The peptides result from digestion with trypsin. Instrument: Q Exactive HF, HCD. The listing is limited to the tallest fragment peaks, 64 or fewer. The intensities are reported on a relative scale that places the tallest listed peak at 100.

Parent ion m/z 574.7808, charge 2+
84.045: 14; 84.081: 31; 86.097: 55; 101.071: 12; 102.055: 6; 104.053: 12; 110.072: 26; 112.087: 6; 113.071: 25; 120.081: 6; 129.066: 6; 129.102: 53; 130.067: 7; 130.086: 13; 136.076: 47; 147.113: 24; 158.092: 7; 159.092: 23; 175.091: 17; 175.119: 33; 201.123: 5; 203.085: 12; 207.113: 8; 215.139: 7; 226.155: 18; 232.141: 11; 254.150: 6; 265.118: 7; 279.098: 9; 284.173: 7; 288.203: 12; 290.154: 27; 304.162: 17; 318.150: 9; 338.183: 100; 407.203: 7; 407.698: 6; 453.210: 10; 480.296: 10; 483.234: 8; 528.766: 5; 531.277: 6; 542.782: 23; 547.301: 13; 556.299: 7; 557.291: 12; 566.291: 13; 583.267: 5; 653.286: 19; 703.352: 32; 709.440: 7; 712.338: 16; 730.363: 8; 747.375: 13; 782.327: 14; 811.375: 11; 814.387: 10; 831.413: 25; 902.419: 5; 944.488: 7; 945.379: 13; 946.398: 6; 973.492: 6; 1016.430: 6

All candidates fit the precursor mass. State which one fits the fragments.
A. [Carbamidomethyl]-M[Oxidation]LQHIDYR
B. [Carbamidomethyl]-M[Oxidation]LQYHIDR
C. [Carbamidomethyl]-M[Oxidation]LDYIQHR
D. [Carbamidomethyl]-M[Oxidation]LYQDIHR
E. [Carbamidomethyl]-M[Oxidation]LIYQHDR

Option: A; peptide: [Carbamidomethyl]-M[Oxidation]LQHIDYR.

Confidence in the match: 90%
Peak labels:
* 175.119 = y1
* 338.183 = y2
* 453.210 = y3
* 566.291 = y4
* 703.352 = y5
* 831.413 = y6
* 944.488 = y7
* 318.150 = b2
* 583.267 = b4
* 811.375 = b6
* 158.092 = y1-NH3
* 814.387 = y6-NH3
* 407.203 = y6-H2O++
* 407.698 = y6-NH3++
* 254.150 = b2-CH4SO
* 747.375 = b6-CH4SO
* 290.154 = a2
* 542.782 = prec-CH4SO++
* 279.098 = internal-DY
* 84.045 = imm(Q-NH3)
* 86.097 = imm(L/I)
* 101.071 = imm(Q)
* 104.053 = imm(M)
* 110.072 = imm(H)
* 112.087 = imm(R-NH3)
* 136.076 = imm(Y)